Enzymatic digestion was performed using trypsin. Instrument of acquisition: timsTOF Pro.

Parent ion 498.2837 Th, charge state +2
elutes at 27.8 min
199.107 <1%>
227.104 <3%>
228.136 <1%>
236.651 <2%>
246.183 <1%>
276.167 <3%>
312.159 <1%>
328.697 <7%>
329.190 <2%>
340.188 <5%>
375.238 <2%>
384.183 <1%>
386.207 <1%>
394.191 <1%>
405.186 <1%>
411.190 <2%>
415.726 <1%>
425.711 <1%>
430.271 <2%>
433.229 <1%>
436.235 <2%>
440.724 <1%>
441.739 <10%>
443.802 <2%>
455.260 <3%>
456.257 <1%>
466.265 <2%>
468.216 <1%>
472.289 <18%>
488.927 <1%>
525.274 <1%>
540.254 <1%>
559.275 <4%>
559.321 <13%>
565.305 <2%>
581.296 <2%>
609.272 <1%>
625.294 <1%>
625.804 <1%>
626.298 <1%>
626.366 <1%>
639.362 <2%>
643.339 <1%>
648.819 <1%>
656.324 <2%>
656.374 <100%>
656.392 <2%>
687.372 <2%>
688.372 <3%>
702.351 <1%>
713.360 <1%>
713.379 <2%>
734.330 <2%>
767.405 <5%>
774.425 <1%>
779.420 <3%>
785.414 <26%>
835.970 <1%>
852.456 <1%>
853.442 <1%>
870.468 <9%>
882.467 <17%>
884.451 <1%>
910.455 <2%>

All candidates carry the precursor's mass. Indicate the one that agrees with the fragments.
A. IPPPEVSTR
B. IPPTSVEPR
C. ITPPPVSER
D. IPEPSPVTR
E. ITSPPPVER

D fits best. Matching the b and y ions to the spectrum gives 5 for A, 4 for B, 2 for C, 10 for D and 2 for E.

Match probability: 99%
What each peak is: {"internal PE-CO": 199.107, "internal PE": 227.104, "y4-NH3^2": 228.136, "y4^2": 236.651, "y2": 276.167, "b3": 340.188, "y3": 375.238, "internal PEPS": 411.190, "y8-NH3^2": 433.229, "y8^2": 441.739, "y4-NH3": 455.260, "y4": 472.289, "y5": 559.321, "y6": 656.374, "y7-H2O": 767.405, "y7": 785.414, "y8": 882.467}